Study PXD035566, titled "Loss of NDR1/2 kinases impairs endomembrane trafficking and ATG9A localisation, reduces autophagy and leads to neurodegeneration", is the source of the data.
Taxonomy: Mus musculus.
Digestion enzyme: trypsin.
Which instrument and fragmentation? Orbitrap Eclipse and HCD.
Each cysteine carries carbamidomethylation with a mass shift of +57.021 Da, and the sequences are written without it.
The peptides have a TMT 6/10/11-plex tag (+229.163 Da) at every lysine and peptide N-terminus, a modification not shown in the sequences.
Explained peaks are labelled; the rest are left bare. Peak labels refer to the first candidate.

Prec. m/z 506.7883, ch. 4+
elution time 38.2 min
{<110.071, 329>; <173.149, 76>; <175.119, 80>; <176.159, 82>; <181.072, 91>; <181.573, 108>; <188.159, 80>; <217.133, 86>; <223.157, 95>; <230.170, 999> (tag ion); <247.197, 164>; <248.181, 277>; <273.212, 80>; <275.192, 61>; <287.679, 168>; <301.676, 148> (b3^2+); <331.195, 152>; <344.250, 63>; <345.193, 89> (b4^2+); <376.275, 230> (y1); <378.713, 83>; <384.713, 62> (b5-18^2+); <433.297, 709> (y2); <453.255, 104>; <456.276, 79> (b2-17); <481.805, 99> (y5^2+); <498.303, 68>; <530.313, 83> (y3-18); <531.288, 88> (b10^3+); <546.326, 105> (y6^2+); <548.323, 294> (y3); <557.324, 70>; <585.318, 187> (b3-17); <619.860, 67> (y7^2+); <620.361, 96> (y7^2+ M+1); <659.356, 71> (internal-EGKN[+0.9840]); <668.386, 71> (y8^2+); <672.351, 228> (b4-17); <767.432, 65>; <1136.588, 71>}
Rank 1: RSESPFEGKN[+0.9840]GK - high
Monoisotopic mass: 2023.1307 Da
Error: -3.3 ppm
Intensity explained: 60%
Measured neutral mass: 2023.124 Da
Residues whose order the peaks leave open: R1-E3, G8-K9